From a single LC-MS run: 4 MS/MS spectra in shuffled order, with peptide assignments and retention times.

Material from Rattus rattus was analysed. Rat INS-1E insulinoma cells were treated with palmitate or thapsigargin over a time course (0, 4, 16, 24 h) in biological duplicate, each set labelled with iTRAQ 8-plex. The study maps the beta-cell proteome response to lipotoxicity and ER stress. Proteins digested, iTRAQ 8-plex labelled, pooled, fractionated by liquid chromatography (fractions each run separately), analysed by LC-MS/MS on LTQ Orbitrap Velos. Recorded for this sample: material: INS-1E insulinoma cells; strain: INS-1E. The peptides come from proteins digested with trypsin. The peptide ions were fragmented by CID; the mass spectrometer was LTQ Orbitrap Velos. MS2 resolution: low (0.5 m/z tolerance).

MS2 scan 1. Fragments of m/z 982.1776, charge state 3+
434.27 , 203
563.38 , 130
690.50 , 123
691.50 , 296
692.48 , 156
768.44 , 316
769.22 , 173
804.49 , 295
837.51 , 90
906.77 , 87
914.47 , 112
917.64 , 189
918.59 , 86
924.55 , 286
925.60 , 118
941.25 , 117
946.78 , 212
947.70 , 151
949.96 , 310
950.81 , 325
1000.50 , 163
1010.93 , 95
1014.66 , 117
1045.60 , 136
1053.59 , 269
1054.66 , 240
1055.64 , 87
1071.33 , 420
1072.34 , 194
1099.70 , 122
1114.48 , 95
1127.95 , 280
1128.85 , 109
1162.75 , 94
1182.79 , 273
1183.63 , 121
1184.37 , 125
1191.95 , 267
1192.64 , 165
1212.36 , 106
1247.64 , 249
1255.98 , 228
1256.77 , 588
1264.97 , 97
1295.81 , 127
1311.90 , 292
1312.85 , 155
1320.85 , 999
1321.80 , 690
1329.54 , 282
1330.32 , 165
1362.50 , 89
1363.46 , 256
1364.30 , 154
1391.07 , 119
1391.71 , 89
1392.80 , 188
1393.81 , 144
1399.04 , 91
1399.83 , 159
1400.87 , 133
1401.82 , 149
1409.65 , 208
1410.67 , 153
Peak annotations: 690.50 -> y6, 837.51 -> y7, 924.55 -> y8, 1053.59 -> y9, 1295.81 -> y11, 914.47 -> y15^2, 1014.66 -> y17^2, 1071.33 -> y18^2, 1191.95 -> y20^2, 434.27 -> b1, 563.38 -> b2, 691.50 -> b3, 804.49 -> b4, 917.64 -> b5, 768.44 -> b10^2, 946.78 -> b13^2, 1329.54 -> b20^2, 1099.70 -> b7-H2O, 1045.60 -> b15-H2O^2, 1162.75 -> b17-H2O^2, 1212.36 -> b18-H2O^2, 1127.95 -> y19^2 or b16^2, 692.48 -> b3 M+1, 918.59 -> b5 M+1, 925.60 -> y8 M+1
Match: [iTRAQ8plex]-EEQIITVFRDNLEESFSVSELR [high]
Eluted at 89.6 min

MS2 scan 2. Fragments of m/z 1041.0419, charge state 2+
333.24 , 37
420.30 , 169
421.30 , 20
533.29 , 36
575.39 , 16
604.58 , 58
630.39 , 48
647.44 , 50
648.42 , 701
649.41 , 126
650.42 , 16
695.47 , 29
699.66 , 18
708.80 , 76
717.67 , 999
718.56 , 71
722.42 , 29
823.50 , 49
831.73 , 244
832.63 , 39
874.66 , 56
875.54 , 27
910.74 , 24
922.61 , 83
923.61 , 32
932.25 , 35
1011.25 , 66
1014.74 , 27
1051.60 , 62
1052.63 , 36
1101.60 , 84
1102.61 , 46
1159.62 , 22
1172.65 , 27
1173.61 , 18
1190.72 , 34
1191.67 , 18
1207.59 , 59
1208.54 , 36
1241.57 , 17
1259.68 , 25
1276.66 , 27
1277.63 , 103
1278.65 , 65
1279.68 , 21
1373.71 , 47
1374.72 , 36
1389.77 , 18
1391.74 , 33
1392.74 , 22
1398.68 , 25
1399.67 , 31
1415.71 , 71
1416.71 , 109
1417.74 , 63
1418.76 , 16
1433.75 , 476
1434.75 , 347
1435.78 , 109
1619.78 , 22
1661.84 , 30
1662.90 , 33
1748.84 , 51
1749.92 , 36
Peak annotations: 333.24 -> y3, 575.39 -> y5, 722.42 -> y6, 823.50 -> y7, 922.61 -> y8, 1051.60 -> y9, 1207.59 -> y10, 604.58 -> y10^2, 1433.75 -> y12, 717.67 -> y12^2, 1661.84 -> y14, 831.73 -> y14^2, 420.30 -> b1, 533.29 -> b2, 648.42 -> b3, 1159.62 -> b7, 1619.78 -> b11, 1748.84 -> b12, 1190.72 -> y10-NH3, 1415.71 -> y12-H2O, 1416.71 -> y12-NH3, 630.39 -> b3-H2O, 421.30 -> b1 M+1, 649.41 -> b3 M+1, 923.61 -> y8 M+1, 1052.63 -> y9 M+1, 1191.67 -> y10-NH3 M+1, 1208.54 -> y10 M+1, 1417.74 -> y12-NH3 M+1, 1434.75 -> y12 M+1, 1662.90 -> y14 M+1, 1749.92 -> b12 M+1
Match: [iTRAQ8plex]-DLDPEREVTFLEASR [high]
Eluted at 69.0 min

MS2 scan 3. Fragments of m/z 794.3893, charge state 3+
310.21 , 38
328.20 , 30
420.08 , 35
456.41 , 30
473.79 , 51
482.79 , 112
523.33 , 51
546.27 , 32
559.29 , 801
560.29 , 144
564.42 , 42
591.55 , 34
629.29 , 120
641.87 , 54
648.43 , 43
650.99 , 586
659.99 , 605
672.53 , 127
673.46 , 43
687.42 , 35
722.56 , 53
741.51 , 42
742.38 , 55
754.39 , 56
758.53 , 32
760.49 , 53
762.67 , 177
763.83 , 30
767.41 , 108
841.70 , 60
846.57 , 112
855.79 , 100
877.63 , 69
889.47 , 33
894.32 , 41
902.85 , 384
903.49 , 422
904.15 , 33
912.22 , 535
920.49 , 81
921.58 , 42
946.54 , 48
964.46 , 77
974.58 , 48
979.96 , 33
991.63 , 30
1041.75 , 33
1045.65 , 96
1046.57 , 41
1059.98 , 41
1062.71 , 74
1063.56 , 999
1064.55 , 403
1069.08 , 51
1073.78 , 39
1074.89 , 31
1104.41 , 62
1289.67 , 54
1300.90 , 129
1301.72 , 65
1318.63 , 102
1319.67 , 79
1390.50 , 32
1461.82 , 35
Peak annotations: 559.29 -> y5, 672.53 -> y6, 920.49 -> y8, 991.63 -> y9, 1318.63 -> y12, 659.99 -> y12^2, 648.43 -> b3, 964.46 -> b6, 482.79 -> b6^2, 1063.56 -> b7, 1289.67 -> b9, 1461.82 -> b11, 855.79 -> b13^2, 912.22 -> b14^2, 650.99 -> y12-H2O^2, 946.54 -> b6-H2O, 1045.65 -> b7-H2O, 846.57 -> b13-H2O^2, 902.85 -> b14-H2O^2, 560.29 -> y5 M+1, 673.46 -> y6 M+1, 921.58 -> y8 M+1, 1064.55 -> b7 M+1, 1319.67 -> y12 M+1
Match: [iTRAQ8plex]-TNQNDSVPETAM[Oxidation]TLPSEAR [high]
Eluted at 45.9 min

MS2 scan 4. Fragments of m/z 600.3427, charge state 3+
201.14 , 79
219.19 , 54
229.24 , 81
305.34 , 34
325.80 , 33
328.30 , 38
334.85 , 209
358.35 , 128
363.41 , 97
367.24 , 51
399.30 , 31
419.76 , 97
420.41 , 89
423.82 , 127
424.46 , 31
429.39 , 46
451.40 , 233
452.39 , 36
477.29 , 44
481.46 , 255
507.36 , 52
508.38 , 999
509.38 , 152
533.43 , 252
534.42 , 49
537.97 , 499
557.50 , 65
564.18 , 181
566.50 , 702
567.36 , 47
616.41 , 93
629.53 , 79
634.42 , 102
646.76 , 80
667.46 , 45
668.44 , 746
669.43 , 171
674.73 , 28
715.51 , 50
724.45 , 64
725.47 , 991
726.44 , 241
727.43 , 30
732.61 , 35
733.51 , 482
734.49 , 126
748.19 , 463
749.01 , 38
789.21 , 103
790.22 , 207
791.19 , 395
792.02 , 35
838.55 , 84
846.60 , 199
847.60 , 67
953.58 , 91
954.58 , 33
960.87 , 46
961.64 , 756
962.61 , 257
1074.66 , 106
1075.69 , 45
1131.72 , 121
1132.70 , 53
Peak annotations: 451.40 -> y1, 508.38 -> y2, 668.44 -> y3, 334.85 -> y3^2, 725.47 -> y4, 363.41 -> y4^2, 838.55 -> y5, 419.76 -> y5^2, 953.58 -> y6, 477.29 -> y6^2, 533.43 -> b2, 634.42 -> b3, 733.51 -> b4, 846.60 -> b5, 423.82 -> b5^2, 961.64 -> b6, 481.46 -> b6^2, 1074.66 -> b7, 537.97 -> b7^2, 1131.72 -> b8, 566.50 -> b8^2, 646.76 -> b9^2, 616.41 -> b3-H2O, 715.51 -> b4-H2O, 557.50 -> b8-H2O^2, 452.39 -> y1 M+1, 509.38 -> y2 M+1, 534.42 -> b2 M+1, 669.43 -> y3 M+1, 726.44 -> y4 M+1, 734.49 -> b4 M+1, 847.60 -> b5 M+1, 954.58 -> y6 M+1, 962.61 -> b6 M+1, 1075.69 -> b7 M+1, 1132.70 -> b8 M+1
Match: [iTRAQ8plex]-DITVLDLGC[Carbamidomethyl]GK[iTRAQ8plex] [high]
Eluted at 66.3 min